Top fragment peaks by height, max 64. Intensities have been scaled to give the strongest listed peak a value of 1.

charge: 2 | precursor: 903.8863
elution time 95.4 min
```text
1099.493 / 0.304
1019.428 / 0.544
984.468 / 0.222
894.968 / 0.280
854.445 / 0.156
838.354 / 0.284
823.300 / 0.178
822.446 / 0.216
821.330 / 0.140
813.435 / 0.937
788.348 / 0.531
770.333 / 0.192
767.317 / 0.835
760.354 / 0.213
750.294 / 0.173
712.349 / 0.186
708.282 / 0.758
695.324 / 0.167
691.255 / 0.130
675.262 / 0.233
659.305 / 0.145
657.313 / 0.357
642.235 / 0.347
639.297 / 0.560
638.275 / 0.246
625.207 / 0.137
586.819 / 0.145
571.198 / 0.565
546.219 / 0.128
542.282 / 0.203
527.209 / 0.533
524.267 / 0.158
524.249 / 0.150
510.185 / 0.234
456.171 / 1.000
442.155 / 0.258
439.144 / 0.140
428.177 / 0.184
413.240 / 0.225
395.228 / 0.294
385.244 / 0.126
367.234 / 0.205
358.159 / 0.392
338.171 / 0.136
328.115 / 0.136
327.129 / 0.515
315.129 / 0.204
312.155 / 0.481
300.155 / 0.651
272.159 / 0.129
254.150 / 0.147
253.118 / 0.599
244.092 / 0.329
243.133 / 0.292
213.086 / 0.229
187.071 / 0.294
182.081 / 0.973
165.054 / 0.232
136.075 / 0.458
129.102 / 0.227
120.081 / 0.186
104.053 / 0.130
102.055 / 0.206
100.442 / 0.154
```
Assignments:
- y1, 182.08
- y2, 253.12
- y6, 708.28
- y9, 1019.43
- b2, 187.07
- b3, 300.16
- b4, 413.24
- b5, 542.28
- b6, 657.31
- b7, 788.35
- b9, 984.47
- b10, 1099.49
- y6-NH3, 691.26
- b4-H2O, 395.23
- b5-H2O, 524.27
- b6-H2O, 639.30
- b7-H2O, 770.33
- a1, 102.06
- a3, 272.16
- a4, 385.24
- a7, 760.35
- internal DP, 213.09
- internal LE, 243.13
- internal NE, 244.09
- internal PVD, 312.16
- internal NEA, 315.13
- internal PDN, 327.13
- internal DPD, 328.12
- internal LED, 358.16
- internal DPDN, 442.16
- internal PDNE, 456.17
- internal PDNEA, 527.21
- internal PVDPDN, 638.28
- imm. M, 104.05
- imm. Y, 136.08
Proposed peptides:
* EGILEDMPVDPDNEAY	99%
Precursor mass error: -4.7 ppm; Explained intensity: 64%; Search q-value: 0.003; Protein: Alpha-synuclein (SNCA, P37840); Residues: 110-125; Peptide ends: one end was not made by the enzyme

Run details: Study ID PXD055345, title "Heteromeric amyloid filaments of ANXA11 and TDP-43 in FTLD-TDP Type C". Biological source: Homo sapiens. Sample details: material: prefrontal cortex, sarkosyl-insoluble filament extract; clinical group: FTLD-TDP type C; extract: sarkosyl-insoluble, chymotrypsin digest; fraction: 1. Proteins were proteolysed with chymotrypsin. Peptides were fragmented with HCD and the spectra were recorded on Q Exactive Plus.